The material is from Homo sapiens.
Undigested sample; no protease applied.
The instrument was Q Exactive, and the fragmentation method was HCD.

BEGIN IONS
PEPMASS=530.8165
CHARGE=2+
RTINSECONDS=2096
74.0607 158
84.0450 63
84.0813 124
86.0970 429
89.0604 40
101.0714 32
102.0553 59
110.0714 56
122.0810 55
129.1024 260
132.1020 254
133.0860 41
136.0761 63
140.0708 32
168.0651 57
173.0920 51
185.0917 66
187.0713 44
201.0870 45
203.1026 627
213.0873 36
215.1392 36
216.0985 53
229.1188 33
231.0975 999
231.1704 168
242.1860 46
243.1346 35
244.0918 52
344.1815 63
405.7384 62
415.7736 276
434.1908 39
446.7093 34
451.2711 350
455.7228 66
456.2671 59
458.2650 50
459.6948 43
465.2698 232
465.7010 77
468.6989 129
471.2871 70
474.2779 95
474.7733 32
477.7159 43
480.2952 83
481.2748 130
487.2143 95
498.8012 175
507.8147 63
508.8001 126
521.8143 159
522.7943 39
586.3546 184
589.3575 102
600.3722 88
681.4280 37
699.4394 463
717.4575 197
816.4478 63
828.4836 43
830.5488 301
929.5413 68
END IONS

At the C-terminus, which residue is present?
L/I (leucine or isoleucine).

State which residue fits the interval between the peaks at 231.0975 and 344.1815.
They sit 113.0840 apart, and that matches leucine or isoleucine (L/I) (residue mass 113.0841).

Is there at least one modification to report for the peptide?
None.

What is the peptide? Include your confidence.
TEIKKTEVL [very strong]

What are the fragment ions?
m/z 132.1020: y1
m/z 231.1704: y2
m/z 589.3575: y5
m/z 717.4575: y6
m/z 830.5488: y7
m/z 415.7736: y7^2+
m/z 480.2952: y8^2+
m/z 231.0975: b2
m/z 344.1815: b3
m/z 600.3722: b5
m/z 929.5413: b8
m/z 465.2698: b8^2+
m/z 699.4394: y6-H2O
m/z 471.2871: y8-H2O^2+
m/z 213.0873: b2-H2O
m/z 456.2671: b8-H2O^2+
m/z 74.0607: a1
m/z 203.1026: a2
m/z 521.8143: precursor-H2O^2+
m/z 215.1392: internal-EI-CO
m/z 229.1188: internal-EV
m/z 242.1860: internal-IK
m/z 243.1346: internal-EI
m/z 458.2650: internal-KTEV
m/z 84.0450: immonium E-H2O
m/z 84.0813: immonium K-NH3
m/z 86.0970: immonium L/I
m/z 102.0553: immonium E

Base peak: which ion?
The ion at m/z 231.0975 is b2, corresponding to the first 2 residues (TE), charge 1+.